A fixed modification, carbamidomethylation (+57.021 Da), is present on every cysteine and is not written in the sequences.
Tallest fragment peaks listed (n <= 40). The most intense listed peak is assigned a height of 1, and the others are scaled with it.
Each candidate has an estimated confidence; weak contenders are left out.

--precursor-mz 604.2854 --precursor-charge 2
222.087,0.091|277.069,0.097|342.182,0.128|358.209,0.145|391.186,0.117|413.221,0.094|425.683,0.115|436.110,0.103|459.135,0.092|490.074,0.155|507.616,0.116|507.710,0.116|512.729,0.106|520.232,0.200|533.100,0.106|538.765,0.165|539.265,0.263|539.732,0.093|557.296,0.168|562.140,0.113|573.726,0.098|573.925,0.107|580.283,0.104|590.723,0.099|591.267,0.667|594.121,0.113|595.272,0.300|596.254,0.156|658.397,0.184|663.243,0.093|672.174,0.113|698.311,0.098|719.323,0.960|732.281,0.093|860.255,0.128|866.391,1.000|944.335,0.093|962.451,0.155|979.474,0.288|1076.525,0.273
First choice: MPLFQAETDR
Conf.: confident, 99%
Molecular formula: C52H82N14O17S | Monoisotopic mass: 1206.5703 Da | Matched intensity: 53% | Bond coverage: 7 of 9 | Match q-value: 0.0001 | Observed mass: 1206.556 Da | Specificity: one end was not made by the enzyme
Fragment annotation: 342.182 = b3 | 358.209 = PLF internal | 391.186 = y3 | 520.232 = y4 | 538.765 = y9^2 | 591.267 = y5 | 719.323 = y6 | 866.391 = y7 | 962.451 = y8-NH3 | 979.474 = y8 | 1076.525 = y9

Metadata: Digestion was done with trypsin. Data acquired on timsTOF Pro.